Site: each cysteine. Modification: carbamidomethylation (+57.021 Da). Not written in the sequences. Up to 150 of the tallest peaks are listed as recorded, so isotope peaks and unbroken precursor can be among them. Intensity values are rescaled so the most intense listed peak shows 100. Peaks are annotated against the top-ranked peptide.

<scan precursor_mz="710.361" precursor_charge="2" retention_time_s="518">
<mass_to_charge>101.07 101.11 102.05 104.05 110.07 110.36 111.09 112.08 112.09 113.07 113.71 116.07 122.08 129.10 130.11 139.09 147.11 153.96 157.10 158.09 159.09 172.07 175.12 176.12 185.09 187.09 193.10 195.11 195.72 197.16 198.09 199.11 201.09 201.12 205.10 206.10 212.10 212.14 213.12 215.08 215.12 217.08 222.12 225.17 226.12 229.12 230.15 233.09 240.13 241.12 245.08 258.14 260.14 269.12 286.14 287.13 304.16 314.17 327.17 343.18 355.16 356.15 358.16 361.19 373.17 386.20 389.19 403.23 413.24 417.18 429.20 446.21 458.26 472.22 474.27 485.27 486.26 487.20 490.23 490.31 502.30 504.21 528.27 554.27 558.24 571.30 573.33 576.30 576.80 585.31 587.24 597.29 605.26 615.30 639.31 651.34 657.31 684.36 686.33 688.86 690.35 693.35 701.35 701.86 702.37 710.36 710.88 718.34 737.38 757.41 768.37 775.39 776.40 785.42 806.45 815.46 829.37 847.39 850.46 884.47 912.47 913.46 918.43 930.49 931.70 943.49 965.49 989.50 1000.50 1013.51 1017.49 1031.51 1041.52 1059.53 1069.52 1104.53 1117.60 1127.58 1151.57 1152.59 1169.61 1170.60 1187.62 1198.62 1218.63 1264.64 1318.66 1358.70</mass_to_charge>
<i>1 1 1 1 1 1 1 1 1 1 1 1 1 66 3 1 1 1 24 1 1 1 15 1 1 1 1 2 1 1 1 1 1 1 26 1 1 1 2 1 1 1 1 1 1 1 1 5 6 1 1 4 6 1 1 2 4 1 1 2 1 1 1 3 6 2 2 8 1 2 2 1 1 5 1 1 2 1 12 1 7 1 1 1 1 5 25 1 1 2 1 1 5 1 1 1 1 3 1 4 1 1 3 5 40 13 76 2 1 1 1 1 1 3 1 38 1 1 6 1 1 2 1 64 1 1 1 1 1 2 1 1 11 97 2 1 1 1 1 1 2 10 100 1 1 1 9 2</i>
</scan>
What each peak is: 175.12 = y1 +R, 304.16 = y2 +E, 403.23 = y3 +V, 502.30 = y4 +V, 573.33 = y5 +A, 702.37 = y6 +E, 815.46 = y7 +L, 930.49 = y8 +D, 1059.53 = y9 +E, 1187.62 = y10 +K, 1318.66 = y11 +M, 233.09 = b2 +TM, 361.19 = b3 +K, 490.23 = b4 +E, 605.26 = b5 +D, 718.34 = b6 +L, 847.39 = b7 +E, 918.43 = b8 +A, 1017.49 = b9 +V, 158.09 = y1-NH3, 287.13 = y2-NH3, 386.20 = y3-NH3, 485.27 = y4-NH3, 684.36 = y6-H2O, 912.47 = y8-H2O, 913.46 = y8-NH3, 1041.52 = y9-H2O, 1169.61 = y10-H2O, 1170.60 = y10-NH3, 585.31 = y10-H2O²⁺, 215.08 = b2-H2O, 343.18 = b3-H2O, 472.22 = b4-H2O, 829.37 = b7-H2O, 205.10 = a2, 690.35 = a6, 989.50 = a9, 701.35 = prec-H2O²⁺, 710.36 = prec²⁺, 201.09 = internal-EA, 201.12 = internal-DL-CO, 217.08 = internal-ED-CO, 229.12 = internal-DL, 230.15 = internal-KE-CO, 240.13 = internal-KE-H2O, 245.08 = internal-ED, 258.14 = internal-KE, 260.14 = internal-MK, 355.16 = internal-KED-H2O, 358.16 = internal-EDL, 373.17 = internal-KED, 389.19 = internal-MKE, 429.20 = internal-DLEA, 487.20 = internal-EDLE, 504.21 = internal-MKED, 101.11 = imm(K), 102.05 = imm(E), 104.05 = imm(M), 112.09 = imm(R-NH3), 176.12 = y1 13C, 206.10 = a2 13C, 701.86 = prec-H2O²⁺ 13C
First choice: TMKEDLEAVVER (confidence 99%)
Monoisotopic mass: 1418.7075 Da
Matched intensity: 70%
Cleavages seen: 11 of 11
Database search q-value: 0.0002
Precursor neutral mass: 1418.707 Da
Residues whose order the peaks leave open: none

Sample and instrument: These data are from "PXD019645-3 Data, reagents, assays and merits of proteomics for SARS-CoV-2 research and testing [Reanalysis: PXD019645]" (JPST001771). Sample conditions: material: cells. Digested with trypsin. Which instrument? Orbitrap Fusion Lumos.